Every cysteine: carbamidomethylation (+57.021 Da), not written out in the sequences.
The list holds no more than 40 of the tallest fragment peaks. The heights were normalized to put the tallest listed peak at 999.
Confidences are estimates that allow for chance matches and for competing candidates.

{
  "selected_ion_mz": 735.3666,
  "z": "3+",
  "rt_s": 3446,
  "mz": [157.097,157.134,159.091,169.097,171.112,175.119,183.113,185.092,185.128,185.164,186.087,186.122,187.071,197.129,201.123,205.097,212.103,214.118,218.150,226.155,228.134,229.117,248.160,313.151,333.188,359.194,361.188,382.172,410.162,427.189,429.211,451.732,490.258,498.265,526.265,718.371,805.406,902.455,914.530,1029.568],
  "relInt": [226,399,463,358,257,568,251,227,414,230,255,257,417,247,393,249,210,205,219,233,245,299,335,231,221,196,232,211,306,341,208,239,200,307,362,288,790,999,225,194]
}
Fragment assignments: {"y2 +TK": 248.160, "y7": 718.371, "y8 +S": 805.406, "y9 +P": 902.455, "y9 2+": 451.732, "b3 +IWE": 429.211, "y3-H2O": 359.194, "internal-PSGA": 313.151, "internal-NFV": 361.188, "internal-PSGAN": 427.189, "immonium W": 159.091}
Rank 1: IWENFVEGEVVPSGANVETK
Confidence: fairly confident, 90%
Modifications: none; Chemical formula: C99H150N24O33; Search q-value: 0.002; Stretches of unproven order: I1-E3, N4-V11, G14-E18, T19-K20

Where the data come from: The digestion used trypsin. Precursor fragmentation: HCD.